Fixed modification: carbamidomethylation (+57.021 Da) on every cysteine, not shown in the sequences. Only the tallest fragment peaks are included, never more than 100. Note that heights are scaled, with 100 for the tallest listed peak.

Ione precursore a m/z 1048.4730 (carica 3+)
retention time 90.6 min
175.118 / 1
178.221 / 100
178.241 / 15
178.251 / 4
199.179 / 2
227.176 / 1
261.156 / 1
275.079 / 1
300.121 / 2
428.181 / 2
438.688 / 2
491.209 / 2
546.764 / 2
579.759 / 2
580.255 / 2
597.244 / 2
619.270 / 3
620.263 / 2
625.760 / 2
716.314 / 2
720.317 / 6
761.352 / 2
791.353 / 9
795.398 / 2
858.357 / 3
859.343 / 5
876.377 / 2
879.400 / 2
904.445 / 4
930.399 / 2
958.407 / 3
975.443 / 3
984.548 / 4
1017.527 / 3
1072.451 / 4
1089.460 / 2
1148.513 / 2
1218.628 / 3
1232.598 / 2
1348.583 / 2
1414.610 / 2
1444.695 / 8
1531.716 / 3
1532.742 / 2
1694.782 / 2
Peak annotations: 261.156 [y2 +NK]; 491.209 [y4 +DD]; 619.270 [y6 +GA]; 720.317 [y7 +T]; 791.353 [y8 +A]; 904.445 [y9 +L]; 1017.527 [y10 +L]; 1232.598 [y12 +SQ]; 1444.695 [y14 +PD]; 1531.716 [y15 +S]; 1694.782 [y16 +Y]; 876.377 [b7]; 438.688 [b7 2+]; 975.443 [b8 +V]; 1089.460 [b9 +N]; 1348.583 [b11 +CV]; 597.244 [b5-NH3]; 858.357 [b7-H2O]; 859.343 [b7-NH3]; 958.407 [b8-NH3]; 1072.451 [b9-NH3]; 716.314 [b12-H2O 2+]; 300.121 [int SPD]; 428.181 [int PDSQ]
Suggested sequence: QQGHYFDVNCVTYSPDSQLLATGADDNK (confidence 99%)
Calculated mass: 3142.3938 Da; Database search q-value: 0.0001; Observed mass: 3142.397 Da; Order taken from the database: Q1-D7, C10-V11, P15-D16, S17-Q18, G23-A24, N27-K28

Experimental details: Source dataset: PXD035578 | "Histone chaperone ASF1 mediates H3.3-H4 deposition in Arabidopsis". Sample from Arabidopsis thaliana. Recorded for this sample: strain: Col-0; method: IP-MS, 140 min gradient, Orbitrap. The proteins underwent trypsin digestion. Note that fragmentation was by HCD.